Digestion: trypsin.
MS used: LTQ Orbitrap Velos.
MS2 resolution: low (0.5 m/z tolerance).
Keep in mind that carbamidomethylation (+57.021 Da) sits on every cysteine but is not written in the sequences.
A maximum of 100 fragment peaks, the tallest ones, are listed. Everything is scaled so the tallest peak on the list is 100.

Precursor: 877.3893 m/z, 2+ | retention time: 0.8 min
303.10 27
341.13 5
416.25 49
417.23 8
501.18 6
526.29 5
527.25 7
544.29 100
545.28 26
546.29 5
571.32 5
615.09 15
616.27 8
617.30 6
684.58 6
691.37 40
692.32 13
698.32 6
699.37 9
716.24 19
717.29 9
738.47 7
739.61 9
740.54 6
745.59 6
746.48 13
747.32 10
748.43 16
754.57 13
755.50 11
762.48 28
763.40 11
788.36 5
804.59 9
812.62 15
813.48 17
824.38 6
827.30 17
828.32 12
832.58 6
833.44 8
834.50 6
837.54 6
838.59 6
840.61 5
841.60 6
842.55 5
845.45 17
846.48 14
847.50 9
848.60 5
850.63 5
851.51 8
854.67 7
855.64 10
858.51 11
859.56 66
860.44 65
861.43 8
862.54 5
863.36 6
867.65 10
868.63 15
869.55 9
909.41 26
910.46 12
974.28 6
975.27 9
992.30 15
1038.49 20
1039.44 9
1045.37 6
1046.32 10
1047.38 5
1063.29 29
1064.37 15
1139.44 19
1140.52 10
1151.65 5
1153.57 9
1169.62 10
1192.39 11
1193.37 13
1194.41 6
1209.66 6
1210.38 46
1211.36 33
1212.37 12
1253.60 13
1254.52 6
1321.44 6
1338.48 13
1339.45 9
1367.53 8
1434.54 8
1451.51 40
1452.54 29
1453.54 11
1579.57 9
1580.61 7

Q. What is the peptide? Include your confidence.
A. [Acetyl]-SEQNNTEM[Oxidation]AFQIQR, secure, 99%

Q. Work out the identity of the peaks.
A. 544.29 y4, 416.25 y3, 1210.38 b10, 1451.51 b12, 691.37 y5, 1211.36 b10 isotope, 1063.29 b9, 1452.54 b12 isotope, 762.48 y6, 303.10 y2, 909.41 y7, 545.28 y4 isotope, 1038.49 y8, 1139.44 y9, 716.24 b6, 827.30 b7-H2O, 748.43 y12^2+, 868.63 parent-H2O^2+, 1064.37 b9 isotope, 992.30 b8, 615.09 b5, 1193.37 b10-NH3, 692.32 y5 isotope, 1338.48 b11, 1253.60 y10, 910.46 y7 isotope, 1192.39 b10-H2O, 763.40 y6 isotope, 1046.32 b9-NH3, 1140.52 y9 isotope, 1579.57 b13, 1039.44 y8 isotope, 1339.45 b11 isotope, 717.29 b6 isotope, 975.27 b8-NH3, 1434.54 b12-NH3, 1367.53 y11, 616.27 b5 isotope, 417.23 y3 isotope, 1580.61 b13 isotope, 527.25 y4-NH3, 974.28 b8-H2O, 1194.41 b10-NH3 isotope, 1045.37 b9-H2O, 1254.52 y10 isotope, 501.18 b4, 698.32 b6-H2O, 1321.44 b11-NH3, 1047.38 b9-NH3 isotope, 526.29 y4-H2O

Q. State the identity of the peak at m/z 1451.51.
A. m/z 1451.51 is b12: the first 12 residues (SEQNNTEMAFQI), charge 1+.

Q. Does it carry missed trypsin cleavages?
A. The peptide contains none.